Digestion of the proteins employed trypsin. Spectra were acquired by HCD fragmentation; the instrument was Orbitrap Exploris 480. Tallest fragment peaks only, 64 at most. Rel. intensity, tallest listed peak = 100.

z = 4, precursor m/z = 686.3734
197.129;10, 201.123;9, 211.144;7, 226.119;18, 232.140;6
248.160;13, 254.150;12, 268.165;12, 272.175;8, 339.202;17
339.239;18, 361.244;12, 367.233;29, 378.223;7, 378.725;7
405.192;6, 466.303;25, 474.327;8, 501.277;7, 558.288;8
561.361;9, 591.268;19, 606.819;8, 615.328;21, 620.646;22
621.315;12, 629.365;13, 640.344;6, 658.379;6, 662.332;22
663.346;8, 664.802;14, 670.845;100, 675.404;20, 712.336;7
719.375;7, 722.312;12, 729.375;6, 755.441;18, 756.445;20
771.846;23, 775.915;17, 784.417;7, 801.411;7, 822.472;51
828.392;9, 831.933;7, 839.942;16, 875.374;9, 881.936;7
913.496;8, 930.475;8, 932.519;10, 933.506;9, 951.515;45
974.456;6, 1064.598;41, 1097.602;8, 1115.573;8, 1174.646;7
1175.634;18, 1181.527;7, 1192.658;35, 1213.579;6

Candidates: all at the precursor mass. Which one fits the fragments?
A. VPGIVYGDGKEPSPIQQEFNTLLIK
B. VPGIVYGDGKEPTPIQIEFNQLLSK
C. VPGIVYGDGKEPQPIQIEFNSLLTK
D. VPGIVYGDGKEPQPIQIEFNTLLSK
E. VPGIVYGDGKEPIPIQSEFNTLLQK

Answer: C

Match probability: 99%
Fragment annotation: b2 197.129 | int. SL 201.123 | int. PI 211.144 | int. PQ 226.119 | y2 248.160 | b3 254.150 | int. PGI 268.165 | y5-H2O++ 272.175 | int. QPI 339.202 | a4 339.239 | y3 361.244 | b4 367.233 | b5 466.303 | y4 474.327 | b11++ 558.288 | y5 561.361 | b12++ 606.819 | b6 629.365 | y6-NH3 658.379 | b13-NH3++ 662.332 | b13++ 670.845 | y6 675.404 | b14++ 719.375 | b15++ 775.915 | b8 801.411 | y7 822.472 | b16++ 839.942 | y8-H2O 933.506 | y8 951.515 | y9 1064.598 | b11 1115.573 | y10-H2O 1174.646 | y10-NH3 1175.634 | y10 1192.658